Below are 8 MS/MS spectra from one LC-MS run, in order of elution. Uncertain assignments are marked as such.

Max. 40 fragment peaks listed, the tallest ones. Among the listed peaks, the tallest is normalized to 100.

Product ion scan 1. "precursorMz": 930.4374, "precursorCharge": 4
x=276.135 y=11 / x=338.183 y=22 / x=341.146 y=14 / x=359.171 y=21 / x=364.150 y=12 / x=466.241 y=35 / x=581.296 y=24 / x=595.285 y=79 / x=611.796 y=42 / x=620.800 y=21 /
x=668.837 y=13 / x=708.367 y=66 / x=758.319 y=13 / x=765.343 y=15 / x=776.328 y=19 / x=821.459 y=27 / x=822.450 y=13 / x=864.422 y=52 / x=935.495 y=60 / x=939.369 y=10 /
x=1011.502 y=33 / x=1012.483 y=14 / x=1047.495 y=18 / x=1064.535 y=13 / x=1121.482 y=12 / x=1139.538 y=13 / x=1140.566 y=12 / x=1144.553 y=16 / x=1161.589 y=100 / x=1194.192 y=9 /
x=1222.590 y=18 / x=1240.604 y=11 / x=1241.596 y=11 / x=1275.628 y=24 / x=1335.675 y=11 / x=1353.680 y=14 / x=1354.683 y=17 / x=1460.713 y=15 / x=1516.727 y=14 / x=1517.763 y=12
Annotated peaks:
338.183  y2 +YR
466.241  y3 +Q
595.285  y4 +E
708.367  y5 +I
821.459  y6 +L
935.495  y7 +N
1064.535  y8 +E
1161.589  y9 +P
581.296  y9++
1275.628  y10 +N
1460.713  y12 +GQ
765.343  b7
864.422  b8 +V
1011.502  b9 +F
1139.538  b10 +Q
1240.604  b11 +T
620.800  b11++
1353.680  b12 +L
1516.727  b13 +Y
1144.553  y9-NH3
1222.590  b11-H2O
611.796  b11-H2O++
1335.675  b12-H2O
668.837  b12-NH3++
1121.482  b19-NH3++
276.135  internal FQ
341.146  internal NPE
364.150  internal YEA
1354.683  b12 13C
Top hit: IGVHDNEVFQTLYYEAM(ox)MTGQNPENLIEQYR (confidence 50%); else IGVHDNEVFQTLYYEAMM(ox)TGQNPENLIEQYR (confidence 45%)
Species: Helicobacter pylori

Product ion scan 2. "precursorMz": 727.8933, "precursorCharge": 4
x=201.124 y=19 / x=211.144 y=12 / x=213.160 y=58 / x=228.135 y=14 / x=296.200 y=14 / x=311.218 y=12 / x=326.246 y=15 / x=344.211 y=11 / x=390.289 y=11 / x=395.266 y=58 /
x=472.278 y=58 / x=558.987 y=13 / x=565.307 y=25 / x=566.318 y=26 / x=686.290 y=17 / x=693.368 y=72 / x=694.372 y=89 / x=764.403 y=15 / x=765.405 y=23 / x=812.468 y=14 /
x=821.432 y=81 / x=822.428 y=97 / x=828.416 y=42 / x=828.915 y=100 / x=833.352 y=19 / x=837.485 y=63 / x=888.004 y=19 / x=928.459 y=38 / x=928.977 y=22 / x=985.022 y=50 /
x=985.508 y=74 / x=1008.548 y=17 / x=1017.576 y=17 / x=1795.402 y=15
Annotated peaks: none made
Top hit: unidentified

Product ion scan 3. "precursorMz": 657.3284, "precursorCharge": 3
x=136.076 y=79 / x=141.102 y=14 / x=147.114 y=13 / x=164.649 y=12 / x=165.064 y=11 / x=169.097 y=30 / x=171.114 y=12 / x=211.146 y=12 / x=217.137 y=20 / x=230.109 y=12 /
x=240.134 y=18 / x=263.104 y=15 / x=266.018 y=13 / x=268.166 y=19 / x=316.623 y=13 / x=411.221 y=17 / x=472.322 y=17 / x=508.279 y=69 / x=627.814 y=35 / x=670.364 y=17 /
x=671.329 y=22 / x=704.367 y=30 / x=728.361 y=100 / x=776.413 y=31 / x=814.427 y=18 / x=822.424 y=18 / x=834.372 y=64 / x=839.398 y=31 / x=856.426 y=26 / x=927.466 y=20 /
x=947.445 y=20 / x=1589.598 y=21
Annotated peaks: none made
Top hit: no reliable match

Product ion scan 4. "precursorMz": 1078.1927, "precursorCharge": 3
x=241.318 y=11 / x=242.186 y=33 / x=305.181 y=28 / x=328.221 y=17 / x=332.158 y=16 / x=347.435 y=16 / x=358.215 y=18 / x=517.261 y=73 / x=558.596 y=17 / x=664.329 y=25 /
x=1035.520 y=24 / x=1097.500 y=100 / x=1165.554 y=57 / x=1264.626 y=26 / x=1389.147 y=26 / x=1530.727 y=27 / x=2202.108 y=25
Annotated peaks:
305.181  y3 +GTK
517.261  y5 +PD
664.329  y6 +F
1165.554  y11
1264.626  y12 +V
1530.727  y14 +HE
328.221  b3 +TLL
242.186  internal LK
Top hit: TLLKPDDVM(ox)DGVASMIHEVGIEAMFPDGTK (confidence 60%); else TLLKPDDVMDGVASM(ox)IHEVGIEAMFPDGTK (confidence 30%)
Species: Helicobacter pylori

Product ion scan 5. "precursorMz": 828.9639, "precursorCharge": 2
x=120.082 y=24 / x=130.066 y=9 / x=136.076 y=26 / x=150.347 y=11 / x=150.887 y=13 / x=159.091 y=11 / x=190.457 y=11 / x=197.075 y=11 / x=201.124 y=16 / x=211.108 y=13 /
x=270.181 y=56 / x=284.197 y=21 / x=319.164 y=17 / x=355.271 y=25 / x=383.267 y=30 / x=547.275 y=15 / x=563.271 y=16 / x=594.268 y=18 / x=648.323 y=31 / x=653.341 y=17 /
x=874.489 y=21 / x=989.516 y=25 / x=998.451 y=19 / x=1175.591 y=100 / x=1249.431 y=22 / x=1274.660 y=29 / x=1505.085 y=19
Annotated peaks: none made
Top hit: none found

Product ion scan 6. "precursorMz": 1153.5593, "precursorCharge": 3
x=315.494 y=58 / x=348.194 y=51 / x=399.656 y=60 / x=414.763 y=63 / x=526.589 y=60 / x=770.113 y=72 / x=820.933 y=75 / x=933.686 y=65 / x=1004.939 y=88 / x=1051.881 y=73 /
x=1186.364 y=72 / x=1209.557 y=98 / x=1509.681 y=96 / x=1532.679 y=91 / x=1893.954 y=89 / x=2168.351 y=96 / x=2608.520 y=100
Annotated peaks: none made
Top hit: unknown

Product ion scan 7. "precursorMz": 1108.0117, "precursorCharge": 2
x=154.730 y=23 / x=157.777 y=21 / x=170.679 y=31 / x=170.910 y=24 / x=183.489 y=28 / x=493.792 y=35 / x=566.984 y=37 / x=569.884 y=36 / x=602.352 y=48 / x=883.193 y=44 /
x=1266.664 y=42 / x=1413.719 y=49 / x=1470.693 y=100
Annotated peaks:
602.352  y5
1266.664  y11
1413.719  y12 +F
Top hit: ADMYTYGFGTDMLFNIIDK (confidence 60%)

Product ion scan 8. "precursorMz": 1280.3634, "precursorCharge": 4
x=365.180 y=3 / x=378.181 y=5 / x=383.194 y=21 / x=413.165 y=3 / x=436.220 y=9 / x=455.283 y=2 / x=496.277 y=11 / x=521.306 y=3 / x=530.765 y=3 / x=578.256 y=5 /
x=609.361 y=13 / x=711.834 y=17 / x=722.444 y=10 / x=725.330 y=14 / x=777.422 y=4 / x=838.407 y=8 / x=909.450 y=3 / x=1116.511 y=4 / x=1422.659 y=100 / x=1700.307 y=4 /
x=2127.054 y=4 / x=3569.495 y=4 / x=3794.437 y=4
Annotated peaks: none made
Top hit: unassigned

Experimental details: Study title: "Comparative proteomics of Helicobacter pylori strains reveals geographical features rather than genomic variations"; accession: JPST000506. Sample details: organism: Helicobacter pylori. Digested with trypsin.